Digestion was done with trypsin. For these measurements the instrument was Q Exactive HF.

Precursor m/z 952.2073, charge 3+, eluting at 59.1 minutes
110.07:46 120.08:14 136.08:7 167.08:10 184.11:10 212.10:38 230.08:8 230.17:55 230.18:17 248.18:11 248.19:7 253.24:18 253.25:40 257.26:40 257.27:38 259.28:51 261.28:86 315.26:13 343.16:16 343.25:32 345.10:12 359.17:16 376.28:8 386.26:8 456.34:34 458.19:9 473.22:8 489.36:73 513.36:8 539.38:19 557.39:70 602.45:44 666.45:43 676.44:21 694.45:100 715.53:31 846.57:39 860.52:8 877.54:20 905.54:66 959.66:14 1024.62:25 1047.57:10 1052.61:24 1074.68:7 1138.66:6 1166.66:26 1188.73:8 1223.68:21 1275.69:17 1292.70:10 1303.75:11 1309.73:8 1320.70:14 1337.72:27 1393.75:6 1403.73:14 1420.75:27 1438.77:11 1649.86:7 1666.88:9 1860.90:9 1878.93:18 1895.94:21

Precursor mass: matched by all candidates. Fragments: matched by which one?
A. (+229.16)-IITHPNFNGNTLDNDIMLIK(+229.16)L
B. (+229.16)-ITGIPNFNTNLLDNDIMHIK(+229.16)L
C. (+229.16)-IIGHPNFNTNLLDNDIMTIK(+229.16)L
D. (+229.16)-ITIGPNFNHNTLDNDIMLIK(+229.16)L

Answer: A, (+229.16)-IITHPNFNGNTLDNDIMLIK(+229.16)L. Matches (b and y ions) = 20 for A, 3 for B, 7 for C and 15 for D.

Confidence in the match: very high
Interpreted peaks: 110.07 H immonium | 120.08 F immonium | 184.11 int PN-CO | 212.10 int PN | 230.08 int DN | 230.17 intact tag | 315.26 a1 | 343.16 int LDN | 343.25 b1 | 345.10 int DND | 359.17 int PNF | 456.34 b2 | 458.19 int LDND | 473.22 int PNFN | 489.36 y2 | 539.38 b3-H2O | 557.39 b3 | 602.45 y3 | 666.45 a4 | 676.44 b4-H2O | 694.45 b4 | 715.53 y4 | 846.57 y5 | 877.54 a6 | 905.54 b6 | 959.66 y6 | 1024.62 a7 | 1052.61 b7 | 1074.68 y7 | 1138.66 a8 | 1166.66 b8 | 1188.73 y8 | 1223.68 b9 | 1303.75 y9 | 1309.73 a10 | 1320.70 b10-NH3 | 1337.72 b10 | 1420.75 b11-H2O | 1438.77 b11 | 1649.86 b13-NH3 | 1666.88 b13 | 1878.93 b15-NH3 | 1895.94 b15